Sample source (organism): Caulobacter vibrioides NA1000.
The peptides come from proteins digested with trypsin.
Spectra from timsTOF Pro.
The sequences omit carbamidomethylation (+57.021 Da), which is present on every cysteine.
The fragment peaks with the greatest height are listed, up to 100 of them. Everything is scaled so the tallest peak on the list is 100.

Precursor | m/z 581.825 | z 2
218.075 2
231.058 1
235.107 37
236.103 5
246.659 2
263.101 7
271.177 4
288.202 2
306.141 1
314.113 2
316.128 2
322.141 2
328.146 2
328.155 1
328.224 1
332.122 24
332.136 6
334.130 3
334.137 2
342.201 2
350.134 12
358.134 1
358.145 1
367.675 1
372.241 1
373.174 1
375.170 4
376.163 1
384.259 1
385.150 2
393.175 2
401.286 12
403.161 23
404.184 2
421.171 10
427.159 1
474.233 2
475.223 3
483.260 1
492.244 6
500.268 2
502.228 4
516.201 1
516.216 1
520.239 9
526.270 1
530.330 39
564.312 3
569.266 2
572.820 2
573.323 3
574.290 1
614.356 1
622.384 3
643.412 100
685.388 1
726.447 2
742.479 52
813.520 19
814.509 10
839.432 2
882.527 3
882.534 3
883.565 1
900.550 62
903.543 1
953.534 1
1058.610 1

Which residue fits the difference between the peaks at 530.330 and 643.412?
They sit 113.082 apart, and that matches leucine or isoleucine (L/I) (residue mass 113.084).

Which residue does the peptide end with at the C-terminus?
R, that is, arginine.

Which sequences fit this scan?
- DFSAVIELLR	99%

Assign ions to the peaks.
235.11 is a2, 263.10 is b2, 271.18 is y2-NH3, 288.20 is y2, 322.14 is a3, 332.12 is b3-H2O, 342.20 is internal VIE, 350.13 is b3, 384.26 is y3-NH3, 393.18 is a4, 401.29 is y3, 403.16 is b4-H2O, 421.17 is b4, 492.24 is a5, 502.23 is b5-H2O, 520.24 is b5, 530.33 is y4, 572.82 is precursor-H2O^2, 573.32 is precursor-H2O^2 isotope, 643.41 is y5, 742.48 is y6, 813.52 is y7, 882.53 is y8-H2O, 900.55 is y8